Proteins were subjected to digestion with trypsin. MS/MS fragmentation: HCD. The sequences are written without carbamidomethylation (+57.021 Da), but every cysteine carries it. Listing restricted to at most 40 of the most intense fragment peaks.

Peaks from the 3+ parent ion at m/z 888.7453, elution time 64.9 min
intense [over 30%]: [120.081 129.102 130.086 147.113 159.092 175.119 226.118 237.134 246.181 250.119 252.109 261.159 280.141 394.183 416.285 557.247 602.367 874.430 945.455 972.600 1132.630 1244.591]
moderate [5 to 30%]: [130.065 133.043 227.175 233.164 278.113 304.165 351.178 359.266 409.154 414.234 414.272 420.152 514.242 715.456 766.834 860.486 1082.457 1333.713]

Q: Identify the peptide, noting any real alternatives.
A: (+43.01)-VHNYMSPTFCDHCGSLLWGLVK
Probability correct: 0.99
Alternative assignments: none close

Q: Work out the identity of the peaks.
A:
- y1, 147.113
- y2, 246.181
- y3, 359.266
- y4, 416.285
- y5, 602.367
- y6, 715.456
- y10, 1132.630
- y16++, 945.455
- b2, 280.141
- b3, 394.183
- b4, 557.247
- y1-H2O, 129.102
- y1-NH3, 130.086
- int LL, 227.175
- int NY-CO, 250.119
- int HN, 252.109
- int NY, 278.113
- int NYM, 409.154
- Imm-F, 120.081
- Imm-C(cam), 133.043
- Imm-W, 159.092